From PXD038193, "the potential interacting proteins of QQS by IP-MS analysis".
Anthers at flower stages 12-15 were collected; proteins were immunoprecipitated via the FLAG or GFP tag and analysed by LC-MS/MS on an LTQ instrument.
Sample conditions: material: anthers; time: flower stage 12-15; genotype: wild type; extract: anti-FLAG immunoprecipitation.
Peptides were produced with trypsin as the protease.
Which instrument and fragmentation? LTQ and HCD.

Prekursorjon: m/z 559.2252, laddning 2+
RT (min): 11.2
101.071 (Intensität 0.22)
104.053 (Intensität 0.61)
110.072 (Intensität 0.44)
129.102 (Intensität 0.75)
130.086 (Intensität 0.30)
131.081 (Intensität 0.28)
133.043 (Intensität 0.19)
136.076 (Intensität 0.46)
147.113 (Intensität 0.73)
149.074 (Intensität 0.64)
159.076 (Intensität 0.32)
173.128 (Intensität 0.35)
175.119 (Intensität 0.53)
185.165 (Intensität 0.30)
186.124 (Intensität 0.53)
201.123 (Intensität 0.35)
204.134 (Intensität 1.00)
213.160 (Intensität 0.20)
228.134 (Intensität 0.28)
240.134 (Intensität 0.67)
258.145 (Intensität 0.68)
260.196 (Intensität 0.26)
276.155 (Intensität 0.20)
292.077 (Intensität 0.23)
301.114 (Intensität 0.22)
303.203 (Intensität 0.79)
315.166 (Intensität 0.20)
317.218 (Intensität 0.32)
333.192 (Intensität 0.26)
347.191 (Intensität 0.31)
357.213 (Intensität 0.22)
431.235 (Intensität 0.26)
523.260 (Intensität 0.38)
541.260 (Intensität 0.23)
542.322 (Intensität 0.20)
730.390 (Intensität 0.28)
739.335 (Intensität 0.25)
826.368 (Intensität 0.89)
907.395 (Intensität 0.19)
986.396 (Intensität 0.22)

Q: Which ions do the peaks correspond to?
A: immonium M at 104.053, immonium C(cam) at 133.043, y1 at 175.119, b2 at 292.077, y4 at 523.260, y6 at 739.335, y7 at 826.368, y8 at 986.396

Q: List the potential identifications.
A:
1. MC[Carbamidomethyl]STDFNSR	99%

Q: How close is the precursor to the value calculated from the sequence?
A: Compared with the calculated m/z (559.2237), the error amounts to +2.7 ppm.

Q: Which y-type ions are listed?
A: y1, y4, y6, y7 and y8.